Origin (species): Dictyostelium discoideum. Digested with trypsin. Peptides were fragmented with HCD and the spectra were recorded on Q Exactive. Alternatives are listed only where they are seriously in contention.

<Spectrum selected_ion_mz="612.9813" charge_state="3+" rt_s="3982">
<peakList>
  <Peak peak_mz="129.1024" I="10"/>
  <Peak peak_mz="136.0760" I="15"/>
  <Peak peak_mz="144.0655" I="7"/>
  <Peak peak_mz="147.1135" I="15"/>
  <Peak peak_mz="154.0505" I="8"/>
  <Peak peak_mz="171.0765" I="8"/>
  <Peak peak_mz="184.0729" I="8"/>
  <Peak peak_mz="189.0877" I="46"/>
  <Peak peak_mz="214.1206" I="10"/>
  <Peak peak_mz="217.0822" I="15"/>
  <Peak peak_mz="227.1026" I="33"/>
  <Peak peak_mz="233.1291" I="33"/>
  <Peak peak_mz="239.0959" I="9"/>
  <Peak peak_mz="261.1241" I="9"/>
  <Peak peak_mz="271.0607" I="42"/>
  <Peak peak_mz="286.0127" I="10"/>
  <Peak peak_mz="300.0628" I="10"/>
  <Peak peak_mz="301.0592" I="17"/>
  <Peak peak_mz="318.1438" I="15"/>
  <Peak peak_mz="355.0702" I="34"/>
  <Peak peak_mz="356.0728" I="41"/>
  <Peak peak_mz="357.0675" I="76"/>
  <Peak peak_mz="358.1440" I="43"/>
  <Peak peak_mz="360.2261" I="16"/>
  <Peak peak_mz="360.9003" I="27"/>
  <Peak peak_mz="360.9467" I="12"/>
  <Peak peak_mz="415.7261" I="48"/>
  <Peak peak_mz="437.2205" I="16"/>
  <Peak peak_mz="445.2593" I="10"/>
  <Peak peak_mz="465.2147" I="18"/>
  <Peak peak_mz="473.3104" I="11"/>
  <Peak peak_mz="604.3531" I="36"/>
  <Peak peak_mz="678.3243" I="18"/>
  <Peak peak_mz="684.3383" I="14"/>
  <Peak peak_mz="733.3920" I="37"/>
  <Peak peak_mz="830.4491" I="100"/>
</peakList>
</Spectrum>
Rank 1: SEPYGFVNLPEMINVK, 90%
Modified residues: none
Molecular formula: C84H129N19O25S
Theoretical neutral mass: 1835.9128 Da
Matched intensity: 52%
Protein match: PH domain-containing protein DDB_G0275795 (DDB_G0275795, Q1ZXL0)
Observed mass: 1835.922 Da
Explained peaks:
y1-H2O	129.10
imm. Y	136.08
y1	147.11
a2	189.09
b2	217.08
internal PYG	318.14
internal PEM	358.14
y3	360.23
y7^2	415.73
internal PYGF	465.21
y4	473.31
y5	604.35
internal PYGFVN	678.32
internal PEMINV	684.34
y6	733.39
y7	830.45